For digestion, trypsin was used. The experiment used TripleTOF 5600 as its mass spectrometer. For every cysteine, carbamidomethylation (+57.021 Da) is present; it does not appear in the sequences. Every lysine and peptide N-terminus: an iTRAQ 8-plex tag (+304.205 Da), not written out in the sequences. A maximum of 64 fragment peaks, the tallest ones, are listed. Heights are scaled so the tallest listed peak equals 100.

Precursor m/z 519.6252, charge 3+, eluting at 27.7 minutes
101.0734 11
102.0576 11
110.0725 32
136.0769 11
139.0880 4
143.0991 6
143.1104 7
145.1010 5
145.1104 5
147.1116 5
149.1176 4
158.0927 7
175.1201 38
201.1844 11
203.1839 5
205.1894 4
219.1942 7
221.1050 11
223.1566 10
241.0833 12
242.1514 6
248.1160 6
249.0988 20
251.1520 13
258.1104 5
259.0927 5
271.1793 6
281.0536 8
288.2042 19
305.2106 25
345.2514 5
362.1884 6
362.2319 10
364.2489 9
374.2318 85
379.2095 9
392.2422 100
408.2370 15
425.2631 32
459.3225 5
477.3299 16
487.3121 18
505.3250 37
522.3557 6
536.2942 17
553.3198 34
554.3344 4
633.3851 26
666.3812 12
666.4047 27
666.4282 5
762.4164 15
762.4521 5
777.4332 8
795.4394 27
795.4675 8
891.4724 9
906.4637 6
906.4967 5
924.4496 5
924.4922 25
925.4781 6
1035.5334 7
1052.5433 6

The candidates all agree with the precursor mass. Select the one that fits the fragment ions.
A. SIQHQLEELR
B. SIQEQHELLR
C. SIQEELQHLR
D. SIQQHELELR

The peptide is SIQEELQHLR (C).

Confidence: secure
Interpreted peaks: 175.1201 y1; 288.2042 y2; 425.2631 y3; 553.3198 y4; 666.4047 y5; 795.4394 y6; 924.4922 y7; 1052.5433 y8; 392.2422 b1; 505.3250 b2; 633.3851 b3; 762.4164 b4; 891.4724 b5; 158.0927 y1-NH3; 271.1793 y2-NH3; 408.2370 y3-NH3; 536.2942 y4-NH3; 777.4332 y6-H2O; 906.4637 y7-H2O; 1035.5334 y8-NH3; 487.3121 b2-H2O; 364.2489 a1; 477.3299 a2; 223.1566 int(HL-CO); 241.0833 int(EE-H2O); 242.1514 int(IQ); 251.1520 int(HL); 258.1104 int(QE); 259.0927 int(EE); 379.2095 int(LQH); 110.0725 imm(H); 305.2106 intact tag